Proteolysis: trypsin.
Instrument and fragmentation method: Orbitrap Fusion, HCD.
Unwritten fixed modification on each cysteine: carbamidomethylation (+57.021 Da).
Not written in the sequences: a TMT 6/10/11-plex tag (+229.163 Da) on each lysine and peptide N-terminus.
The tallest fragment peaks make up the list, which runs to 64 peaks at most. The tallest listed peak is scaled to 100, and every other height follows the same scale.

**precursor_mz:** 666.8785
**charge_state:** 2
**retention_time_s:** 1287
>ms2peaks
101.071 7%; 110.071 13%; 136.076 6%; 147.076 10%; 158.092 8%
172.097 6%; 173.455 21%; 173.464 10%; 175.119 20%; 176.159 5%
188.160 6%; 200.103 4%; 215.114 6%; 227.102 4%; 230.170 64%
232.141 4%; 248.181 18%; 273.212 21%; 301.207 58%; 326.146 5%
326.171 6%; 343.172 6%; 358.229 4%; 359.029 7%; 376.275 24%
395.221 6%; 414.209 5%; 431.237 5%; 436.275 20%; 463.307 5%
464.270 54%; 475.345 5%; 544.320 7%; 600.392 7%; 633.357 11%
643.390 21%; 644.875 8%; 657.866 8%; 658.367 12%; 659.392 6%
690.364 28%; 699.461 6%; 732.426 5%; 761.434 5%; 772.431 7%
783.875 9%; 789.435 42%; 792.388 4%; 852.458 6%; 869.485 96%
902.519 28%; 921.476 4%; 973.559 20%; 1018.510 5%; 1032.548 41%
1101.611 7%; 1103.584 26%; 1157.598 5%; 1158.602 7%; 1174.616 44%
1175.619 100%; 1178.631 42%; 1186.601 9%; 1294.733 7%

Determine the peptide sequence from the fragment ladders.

The uncharged mass of the precursor at m/z 666.8785 (2+) is 1331.742 Da.

For the y series, read from the C-terminus and start from water plus a proton (19.018):
y1 175.119: +156.101 = R
y2 232.141: +57.022 = G
y4 431.237: +199.096 = a gap, perhaps A + Q
y5 544.320: +113.083 = L/I
y6 643.390: +99.070 = V
y7 772.431: +129.041 = E
y8 869.485: +97.054 = P
y9 1032.548: +163.063 = Y
Remaining mass between the last y ion and MH+: 300.20 = A with the terminal +229.16

Stepping through the b ions from the N-terminus, beginning from a proton (1.007):
b1 301.207: +300.200 = A with the terminal +229.16
b2 464.270: +163.063 = Y
b4 690.364: +226.094 = a gap, perhaps E + P
b5 789.435: +99.071 = V
b6 902.519: +113.084 = L/I
b7 973.559: +71.040 = A
b8 1101.611: +128.052 = Q
From the final b ion to the full peptide (MH+, water subtracted): 213.13 = a gap, perhaps G + R, or N + V

Peptide match AYPEVLAQGR; calc. mass 1331.740 Da. The steps do not tell L from I, so the letters chosen there are not shown by the ladders.

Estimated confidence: secure
Fragment annotation: y1 +R at 175.119, y2 +G at 232.141, y4 +AQ at 431.237, y5 +L at 544.320, y6 +V at 643.390, y7 +E at 772.431, y8 +P at 869.485, y9 +Y at 1032.548, b1 +A at 301.207, b2 +Y at 464.270, b4 +PE at 690.364, b5 +V at 789.435, b6 +L at 902.519, b7 +A at 973.559, b8 +Q at 1101.611, y1-NH3 at 158.092, y2-NH3 at 215.114, y3-NH3 at 343.172, y4-NH3 at 414.209, y8-NH3 at 852.458, a1 at 273.212, a2 at 436.275, parent-H2O 2+ at 657.866, parent-NH3 2+ at 658.367, int. AQ at 200.103, int. PE at 227.102, int. PEV at 326.171, immonium Q at 101.071, immonium Y at 136.076, cleaved tag at 230.170